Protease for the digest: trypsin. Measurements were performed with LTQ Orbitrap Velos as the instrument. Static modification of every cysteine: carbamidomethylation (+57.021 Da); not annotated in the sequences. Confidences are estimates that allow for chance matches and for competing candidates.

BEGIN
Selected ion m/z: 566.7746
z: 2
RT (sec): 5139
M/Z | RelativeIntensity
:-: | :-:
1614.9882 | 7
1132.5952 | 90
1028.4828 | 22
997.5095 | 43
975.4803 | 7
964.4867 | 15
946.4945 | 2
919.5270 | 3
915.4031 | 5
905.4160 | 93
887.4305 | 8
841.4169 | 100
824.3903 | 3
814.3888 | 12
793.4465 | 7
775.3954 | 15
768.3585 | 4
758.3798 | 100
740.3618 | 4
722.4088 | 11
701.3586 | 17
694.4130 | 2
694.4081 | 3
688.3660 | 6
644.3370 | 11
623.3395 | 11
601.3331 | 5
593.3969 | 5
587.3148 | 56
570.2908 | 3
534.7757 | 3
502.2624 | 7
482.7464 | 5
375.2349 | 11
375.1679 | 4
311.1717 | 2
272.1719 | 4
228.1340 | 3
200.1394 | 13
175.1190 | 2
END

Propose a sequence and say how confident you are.
NIM[Oxidation]GNPDLSR
ID confidence: confident, 99%

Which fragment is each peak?
m/z 758.3798: y7
m/z 841.4169: y8-CH4SO
m/z 905.4160: y8
m/z 587.3148: y5
m/z 701.3586: y6
m/z 200.1394: a2
m/z 375.2349: y3
m/z 375.1679: b3
m/z 740.3618: y7-H2O
m/z 228.1340: b2
m/z 570.2908: y5-NH3
m/z 534.7757: prec-CH4SO^2+
m/z 311.1717: b3-CH4SO
m/z 175.1190: y1

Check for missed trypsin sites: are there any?
None.

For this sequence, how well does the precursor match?
The error is +0.3 ppm relative to the theoretical m/z of 566.7744.

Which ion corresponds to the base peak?
Ion: y7. m/z: 758.3798. Corresponds to the last 7 residues (GNPDLSR), charge 1+.

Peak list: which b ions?
b2 and b3.